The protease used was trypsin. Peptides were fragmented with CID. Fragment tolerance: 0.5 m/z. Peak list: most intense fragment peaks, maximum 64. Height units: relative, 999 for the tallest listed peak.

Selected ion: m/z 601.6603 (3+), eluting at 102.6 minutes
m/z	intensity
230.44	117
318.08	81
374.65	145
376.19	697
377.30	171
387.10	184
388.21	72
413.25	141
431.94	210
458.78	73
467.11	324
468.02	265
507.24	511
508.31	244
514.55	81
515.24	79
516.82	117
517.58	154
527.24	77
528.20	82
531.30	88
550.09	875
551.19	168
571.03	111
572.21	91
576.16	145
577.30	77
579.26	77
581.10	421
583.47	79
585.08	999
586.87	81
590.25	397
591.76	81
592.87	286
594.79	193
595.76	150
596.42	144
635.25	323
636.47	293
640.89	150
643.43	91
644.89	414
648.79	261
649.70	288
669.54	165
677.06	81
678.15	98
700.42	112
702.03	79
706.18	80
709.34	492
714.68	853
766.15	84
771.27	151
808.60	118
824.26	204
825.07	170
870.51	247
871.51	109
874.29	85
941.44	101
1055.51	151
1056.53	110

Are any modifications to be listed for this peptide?
Yes. Modification list: a TMT 6/10/11-plex tag on K14.

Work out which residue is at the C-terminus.
Lysine, K.

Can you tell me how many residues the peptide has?
Residue count: 14.

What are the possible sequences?
DSAIQQQVANLQMK(tmt) - 99%

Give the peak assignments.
[(585.08, "b11²⁺"), (714.68, "b13²⁺"), (376.19, "y1"), (507.24, "y2"), (709.34, "y10²⁺"), (581.10, "y8²⁺"), (644.89, "y9²⁺"), (467.11, "y6²⁺"), (635.25, "y3"), (648.79, "b12²⁺"), (870.51, "b8"), (387.10, "b4"), (377.30, "y1 M+1"), (771.27, "b7"), (1055.51, "b10"), (374.65, "y4²⁺"), (516.82, "y7²⁺"), (1056.53, "b10 M+1"), (871.51, "b8 M+1"), (941.44, "b9"), (528.20, "b10²⁺"), (318.08, "y3²⁺"), (515.24, "b5")]

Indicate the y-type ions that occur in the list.
y1, y2, y3, y4, y6, y7, y8, y9 and y10.

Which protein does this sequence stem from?
Cytoplasmic dynein 1 heavy chain 1 (DYNC1H1, Q14204, Homo sapiens), residues 1229 to 1242; number of other genes with the same peptide: 1.

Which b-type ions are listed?
b4, b5, b7, b8, b9, b10, b11, b12 and b13.